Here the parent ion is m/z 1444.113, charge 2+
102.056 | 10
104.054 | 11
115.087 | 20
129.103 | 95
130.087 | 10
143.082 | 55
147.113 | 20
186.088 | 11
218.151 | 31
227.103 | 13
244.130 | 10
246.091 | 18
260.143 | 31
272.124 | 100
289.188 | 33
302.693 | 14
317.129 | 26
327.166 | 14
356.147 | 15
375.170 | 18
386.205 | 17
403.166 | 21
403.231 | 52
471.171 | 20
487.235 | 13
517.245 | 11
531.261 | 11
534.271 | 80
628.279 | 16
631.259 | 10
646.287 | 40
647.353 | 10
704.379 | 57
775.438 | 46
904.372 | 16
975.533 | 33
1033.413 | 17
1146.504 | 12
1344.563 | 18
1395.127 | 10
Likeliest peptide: AAEMKDEEEIS[Phospho]EPEEDSIAGIMNAAK (confident)
Mods: phosphorylation on S11
Bonds covered: 16 of 25
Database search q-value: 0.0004
From protein: Translocation complex component (NCU00169, Q7RXN9)
Position in protein: 635-660
Organism: Neurospora crassa
Precursor neutral mass: 2886.211 Da
Stretches of unproven order: S11-D16, S17-A19
Interpreted peaks: y1 (147.113), y2 (218.151), y3 (289.188), y4 (403.231), y5 (534.271), y6 (647.353), y7 (704.379), y10 (975.533), b2 (143.082), b3 (272.124), b4 (403.166), b5 (531.261), b6 (646.287), b8 (904.372), b9 (1033.413), b10 (1146.504), y1-H2O (129.103), y1-NH3 (130.087), y4-NH3 (386.205), y5-NH3 (517.245), b6-H2O (628.279), b12-H3PO4 (1344.563), a2 (115.087), a3 (244.130), a4 (375.170), precursor-H3PO4++ (1395.127), int(NA) (186.088), int(EP) (227.103), int(MN) (246.091), int(MK) (260.143), int(MNA) (317.129), int(EPE) (356.147), int(PEED) (471.171), imm E (102.056), imm M (104.054)

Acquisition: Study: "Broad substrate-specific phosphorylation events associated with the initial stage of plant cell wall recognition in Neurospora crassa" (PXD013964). The sample was prepared from Neurospora crassa. The sample: strain: FGSC 2489; genotype: wild type; medium: Vogel's salts, pre-grown on 2% sucrose; treatment: glucomannodextrins; dose: 2 mM; time: 2 minute; extract: IMAC phosphopeptide enrichment. Digestion: trypsin. The mass spectrometer used for acquisition was Q Exactive.